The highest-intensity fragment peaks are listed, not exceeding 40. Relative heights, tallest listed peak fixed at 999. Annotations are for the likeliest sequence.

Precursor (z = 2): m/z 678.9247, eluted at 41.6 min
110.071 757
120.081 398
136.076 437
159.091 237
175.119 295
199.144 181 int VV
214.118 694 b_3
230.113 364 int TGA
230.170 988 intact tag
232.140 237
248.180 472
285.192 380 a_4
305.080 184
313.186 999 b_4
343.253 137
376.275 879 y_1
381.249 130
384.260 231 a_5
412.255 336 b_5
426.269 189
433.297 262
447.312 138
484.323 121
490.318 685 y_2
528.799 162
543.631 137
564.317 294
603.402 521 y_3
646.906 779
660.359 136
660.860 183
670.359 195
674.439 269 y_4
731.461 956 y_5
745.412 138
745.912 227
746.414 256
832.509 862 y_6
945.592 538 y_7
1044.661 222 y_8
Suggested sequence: GGVVVLTGALNK(tmt) (confidence 0.99)
Chemical formula: C58[13C]4H110N15[15N]O17 | Precursor mass error: +0.7 ppm | Matched intensity: 58% | Bonds covered: 9 of 11 | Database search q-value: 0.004 | Protein match: FAD-binding protein (DQK91_10490, A0A6P1ZFW2) | Organism: Oceanidesulfovibrio marinus | Neutral mass: 1355.835 Da | Stretches of unproven order: G1-V3

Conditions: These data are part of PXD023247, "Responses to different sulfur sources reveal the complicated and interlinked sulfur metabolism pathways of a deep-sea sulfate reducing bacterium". Taxon: Oceanidesulfovibrio marinus. Experimental condition: run type: fraction series; strain: CS1; material: cells. The proteins underwent trypsin digestion. The peptide ions were fragmented by HCD; the mass spectrometer was Q Exactive Plus.